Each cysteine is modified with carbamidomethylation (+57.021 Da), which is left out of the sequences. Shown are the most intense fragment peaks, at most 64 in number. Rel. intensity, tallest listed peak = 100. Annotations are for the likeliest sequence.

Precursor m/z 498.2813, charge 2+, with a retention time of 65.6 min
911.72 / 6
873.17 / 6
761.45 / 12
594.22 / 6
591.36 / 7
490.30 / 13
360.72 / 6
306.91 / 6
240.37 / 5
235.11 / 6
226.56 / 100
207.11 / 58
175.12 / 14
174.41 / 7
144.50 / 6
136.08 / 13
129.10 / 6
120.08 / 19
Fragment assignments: 120.08 is immonium F, 129.10 is y1-H2O, 207.11 is a2, 235.11 is b2, 490.30 is y4, 591.36 is y5, 761.45 is y7
Proposed peptides:
1. SFGITPFVK, probability 0.90
Modifications: none
Molecular formula: C49H74N10O12
Calculated monoisotopic mass: 994.5488 Da
Precursor error: -0.7 ppm
Backbone bonds with an ion: 3 of 8
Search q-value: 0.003
Residues whose order the peaks leave open: S1-F2, G3-I4, P6-K9

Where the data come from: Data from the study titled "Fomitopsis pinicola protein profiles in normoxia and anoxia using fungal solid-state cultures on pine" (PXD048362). Sample source (organism): Fomitopsis pinicola. The sample was digested using trypsin. Data were collected on Orbitrap Exploris 480.